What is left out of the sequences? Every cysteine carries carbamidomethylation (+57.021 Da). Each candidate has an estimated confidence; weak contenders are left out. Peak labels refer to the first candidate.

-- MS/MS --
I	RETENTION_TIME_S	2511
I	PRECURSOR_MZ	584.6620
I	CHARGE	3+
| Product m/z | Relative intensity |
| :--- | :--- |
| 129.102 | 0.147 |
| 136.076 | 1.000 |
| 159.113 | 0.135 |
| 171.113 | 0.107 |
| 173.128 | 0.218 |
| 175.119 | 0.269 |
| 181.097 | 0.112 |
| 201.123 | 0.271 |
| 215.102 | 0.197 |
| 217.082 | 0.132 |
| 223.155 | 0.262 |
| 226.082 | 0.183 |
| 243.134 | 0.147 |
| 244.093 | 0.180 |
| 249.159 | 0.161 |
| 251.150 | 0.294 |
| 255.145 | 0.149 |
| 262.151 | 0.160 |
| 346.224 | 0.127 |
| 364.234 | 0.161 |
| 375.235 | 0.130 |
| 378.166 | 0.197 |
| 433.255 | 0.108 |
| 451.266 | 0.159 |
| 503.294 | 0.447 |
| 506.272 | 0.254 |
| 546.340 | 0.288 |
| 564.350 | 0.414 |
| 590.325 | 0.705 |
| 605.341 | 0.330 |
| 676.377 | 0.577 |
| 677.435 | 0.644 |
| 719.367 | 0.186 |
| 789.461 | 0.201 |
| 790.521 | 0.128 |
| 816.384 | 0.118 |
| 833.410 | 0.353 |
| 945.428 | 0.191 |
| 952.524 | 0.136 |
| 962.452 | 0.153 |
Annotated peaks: 175.119 y1 +R, 262.151 y2 +S, 375.235 y3 +L, 503.294 y5 +GA, 590.325 y6 +S, 719.367 y7 +E, 833.410 y8 +N, 962.452 y9 +E, 251.150 b2 +HI, 364.234 b3 +I, 451.266 b4 +S, 564.350 b5 +L, 677.435 b6 +L, 790.521 b7 +L, 816.384 y8-NH3, 945.428 y9-NH3, 346.224 b3-H2O, 433.255 b4-H2O, 546.340 b5-H2O, 223.155 a2, 173.128 internal IS-CO, 201.123 internal IS, 217.082 internal ES, 226.082 internal EN-H2O, 243.134 internal LE, 244.093 internal EN
Top candidate: HIISLLLENESGALSR (confidence 99%)
Mods: none
Molecular formula: C76H130N22O25
Explained intensity: 63%
Cleavages seen: 13 of 15
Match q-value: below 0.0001
Organism: Aliivibrio salmonicida
Likely interfering peptide: VDYLAVSFPR [z=2] - 215.102 b2, 378.166 b3, 506.272 y4, 605.341 y5, 676.377 y6, 789.461 y7, 952.524 y8

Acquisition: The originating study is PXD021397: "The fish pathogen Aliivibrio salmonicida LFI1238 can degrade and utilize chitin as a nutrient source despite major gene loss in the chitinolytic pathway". The sample was taken from Aliivibrio salmonicida LFI1238. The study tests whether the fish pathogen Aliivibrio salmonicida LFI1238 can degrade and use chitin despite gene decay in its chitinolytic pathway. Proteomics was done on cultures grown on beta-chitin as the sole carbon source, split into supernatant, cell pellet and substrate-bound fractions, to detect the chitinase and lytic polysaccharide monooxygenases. Recorded for this sample: strain: LFI1238; medium: minimal medium with 1% beta-chitin as sole carbon source; time: mid-exponential phase. For digestion, trypsin was used. Instrument: Q Exactive (fragmentation by HCD).